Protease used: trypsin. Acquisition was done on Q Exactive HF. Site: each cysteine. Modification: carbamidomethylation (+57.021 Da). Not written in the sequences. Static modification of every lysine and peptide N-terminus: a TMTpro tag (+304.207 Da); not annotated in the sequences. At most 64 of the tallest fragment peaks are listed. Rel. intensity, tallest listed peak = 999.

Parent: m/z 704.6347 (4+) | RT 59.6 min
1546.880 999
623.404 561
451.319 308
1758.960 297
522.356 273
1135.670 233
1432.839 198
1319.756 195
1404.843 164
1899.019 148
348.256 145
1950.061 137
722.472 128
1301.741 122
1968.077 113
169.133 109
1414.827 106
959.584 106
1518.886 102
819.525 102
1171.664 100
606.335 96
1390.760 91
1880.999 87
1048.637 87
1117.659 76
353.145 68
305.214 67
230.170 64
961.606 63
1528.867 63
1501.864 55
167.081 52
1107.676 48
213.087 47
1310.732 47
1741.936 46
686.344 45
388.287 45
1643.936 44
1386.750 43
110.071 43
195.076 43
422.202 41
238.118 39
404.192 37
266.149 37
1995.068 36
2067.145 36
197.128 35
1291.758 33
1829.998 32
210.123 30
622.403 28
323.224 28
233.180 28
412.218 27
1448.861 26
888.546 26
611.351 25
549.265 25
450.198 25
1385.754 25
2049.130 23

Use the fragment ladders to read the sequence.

Charge 4+ and m/z 704.6347 put the neutral mass of the precursor at 2814.510 Da.

y ladder from the C-terminus, baseline water + proton = 19.018:
y1 451.319: +432.301 = K(+304.21)
y2 522.356: +71.037 = A
y3 623.404: +101.048 = T
y4 722.472: +99.068 = V
y5 819.525: +97.053 = P
From: last y ion; to: whole peptide (MH+); difference: 1995.99 = an unresolved gap

The b series goes from the N-terminus, and its starting value is a proton (1.007):
b ion 961.606: +960.599 = an unresolved gap
b ion 1048.637: +87.031 = S
b ion 1135.670: +87.033 = S
b ion 1319.756: +184.086 = a gap, perhaps P + S
b ion 1432.839: +113.083 = L/I
b ion 1546.880: +114.041 = N
b ion 1643.936: +97.056 = P
b ion 1758.960: +115.024 = D
b ion 1829.998: +71.038 = A

Across the two ladders, b 1829.998 to the complement of y 819.525: 167.00 = S(+79.97)

That gives [gap 960.599]SS[gap 184.086]LNPDAS[+79.9663]PVTAK; these steps do not settle the rest. I and L are not distinguished.

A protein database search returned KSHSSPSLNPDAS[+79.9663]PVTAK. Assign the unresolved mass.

[+304.2071]-K[+304.2071]SH weighs 960.600, for the gap of 960.599.
PS weighs 184.085, for the gap of 184.086.
Peptide mass: 2814.510 Da (calculated).

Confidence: 0.99
What each peak is: 1546.880: b9, 623.404: y3, 451.319: y1, 1758.960: b11, 522.356: y2, 1135.670: b5, 1432.839: b8, 1319.756: b7, 1404.843: a8, 1899.019: b13-H3PO4, 722.472: y4, 1301.741: b7-H2O, 169.133: int. PV-CO, 1414.827: b8-H2O, 959.584: y7-H3PO4, 1518.886: a9, 819.525: y5, 1171.664: y9-H3PO4, 1048.637: b4, 1117.659: b5-H2O, 305.214: intact tag, 961.606: b3, 1528.867: b9-H2O, 1107.676: a5, 213.087: int. PD, 1741.936: b11-NH3, 1643.936: b10, 110.071: imm(H), 197.128: int. PV, 1291.758: a7, 1829.998: b12, 412.218: int. PSLN, 888.546: y6-H3PO4